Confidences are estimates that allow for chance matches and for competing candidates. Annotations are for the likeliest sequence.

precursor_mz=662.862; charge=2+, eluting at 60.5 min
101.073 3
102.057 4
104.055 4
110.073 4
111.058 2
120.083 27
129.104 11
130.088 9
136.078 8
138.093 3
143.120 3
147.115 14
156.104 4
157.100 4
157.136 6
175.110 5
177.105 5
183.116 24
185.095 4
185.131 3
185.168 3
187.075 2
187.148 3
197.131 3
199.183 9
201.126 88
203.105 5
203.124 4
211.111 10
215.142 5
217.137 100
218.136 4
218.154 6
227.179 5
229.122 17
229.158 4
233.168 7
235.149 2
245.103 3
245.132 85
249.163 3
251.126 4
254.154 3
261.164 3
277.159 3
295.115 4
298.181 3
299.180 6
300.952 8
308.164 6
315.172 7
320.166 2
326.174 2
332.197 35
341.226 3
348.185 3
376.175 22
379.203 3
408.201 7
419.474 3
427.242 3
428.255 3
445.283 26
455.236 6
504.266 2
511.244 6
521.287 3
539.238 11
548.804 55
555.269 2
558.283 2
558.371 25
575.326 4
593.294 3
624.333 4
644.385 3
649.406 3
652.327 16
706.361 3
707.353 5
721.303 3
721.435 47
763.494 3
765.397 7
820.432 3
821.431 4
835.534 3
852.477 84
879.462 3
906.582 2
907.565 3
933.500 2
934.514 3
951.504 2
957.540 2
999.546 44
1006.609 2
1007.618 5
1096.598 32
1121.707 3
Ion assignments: a1 (102.057), M immonium (104.055), F immonium (120.083), y1-H2O (129.104), y1-NH3 (130.088), Y immonium (136.078), y1 (147.115), VP internal (197.131), LI-CO internal (199.183), a2 (201.126), b2-H2O (211.111), PF-CO internal (217.137), y2 (218.154), LI internal (227.179), b2 (229.122), PF internal (245.132), YL-CO internal (249.163), YL internal (277.159), MY internal (295.115), a3 (298.181), b3-H2O (308.164), y3-NH3 (315.172), b3 (326.174), y3 (332.197), LIN internal (341.226), PFM internal (376.175), MYL internal (408.201), y4-NH3 (428.255), y4 (445.283), b4-H2O (455.236), MYLI internal (521.287), PFMY internal (539.238), y9++ (548.804), FMYL internal (555.269), y5 (558.371), PFMYL internal (652.327), y6 (721.435), y7 (852.477), y8 (999.546), y9 (1096.598)
Best hit: EVPFMYLINAK (confidence 0.99)
Calculated mass: 1323.6897 Da | Intensity explained: 78% | Backbone bonds with an ion: 9 of 10 | Observed mass: 1323.709 Da | Residues whose order the peaks leave open: E1-V2

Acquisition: Sample details: material: bacterial cells; medium: meat simulation medium; time: exponential growth phase. Protease: trypsin. The instrument in this experiment was Q Exactive HF-X; ions were fragmented by HCD.